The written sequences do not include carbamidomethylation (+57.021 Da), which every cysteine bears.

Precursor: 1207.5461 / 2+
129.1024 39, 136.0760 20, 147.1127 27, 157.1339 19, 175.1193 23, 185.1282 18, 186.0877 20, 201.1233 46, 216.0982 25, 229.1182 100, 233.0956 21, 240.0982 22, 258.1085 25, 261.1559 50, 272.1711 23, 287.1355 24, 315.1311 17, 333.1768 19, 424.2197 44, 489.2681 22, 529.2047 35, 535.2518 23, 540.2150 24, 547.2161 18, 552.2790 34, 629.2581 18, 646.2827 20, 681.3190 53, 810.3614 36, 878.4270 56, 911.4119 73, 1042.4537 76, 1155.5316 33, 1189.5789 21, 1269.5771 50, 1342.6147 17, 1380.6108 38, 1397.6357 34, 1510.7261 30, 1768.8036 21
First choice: VEMTNAEEIQNLMTEEQYNK
Confidence in the match: very strong
Share of listed intensity explained: 78% | Order taken from the database: V1-E2, M3-A6
Interpreted peaks: 129.1024: y1-H2O, 136.0760: imm Y, 147.1127: y1, 186.0877: internal NA, 201.1233: a2, 216.0982: internal TN, 229.1182: b2, 233.0956: internal MT, 240.0982: internal EQ-H2O, 258.1085: internal EQ, 261.1559: y2, 287.1355: internal TNA, 315.1311: internal NAE, 424.2197: y3, 535.2518: y4-NH3, 552.2790: y4, 629.2581: b6-NH3, 646.2827: b6, 681.3190: y5, 810.3614: y6, 911.4119: y7, 1042.4537: y8, 1155.5316: y9, 1269.5771: y10, 1380.6108: y11-NH3, 1397.6357: y11, 1510.7261: y12, 1768.8036: y14

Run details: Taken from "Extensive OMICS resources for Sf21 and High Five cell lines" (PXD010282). The study's record names Spodoptera frugiperda and Trichoplusia ni. Proteins were digested with trypsin. Where isotope peaks gave a fragment's charge, it was converted to its singly charged m/z.